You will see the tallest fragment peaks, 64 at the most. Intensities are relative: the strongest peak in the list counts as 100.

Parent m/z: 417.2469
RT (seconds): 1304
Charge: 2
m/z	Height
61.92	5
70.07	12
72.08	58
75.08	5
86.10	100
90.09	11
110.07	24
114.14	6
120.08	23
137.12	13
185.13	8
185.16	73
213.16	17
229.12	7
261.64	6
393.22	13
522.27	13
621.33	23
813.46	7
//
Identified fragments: 185.13: y1 +R[+10.0083], 393.22: y3 +HA, 522.27: y4 +E, 261.64: y4++, 621.33: y5 +V, 213.16: b2 +VI, 185.16: a2, 229.12: internal VE, 72.08: imm. V, 86.10: imm. L/I, 110.07: imm. H
Shortlist:
- VIVEHAR[+10.0083] [98%]
Chemical formula: C30[13C]6H62N8[15N]4O10; Calculated monoisotopic mass: 832.4795 Da; Error: -0.2 ppm; Explained intensity: 81%; Bond coverage: 4 of 6; Measured neutral mass: 832.479 Da

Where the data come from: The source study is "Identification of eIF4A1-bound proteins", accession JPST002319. The sample material stems from Homo sapiens. Digestion protease: trypsin. Instrument for these spectra: Q Exactive.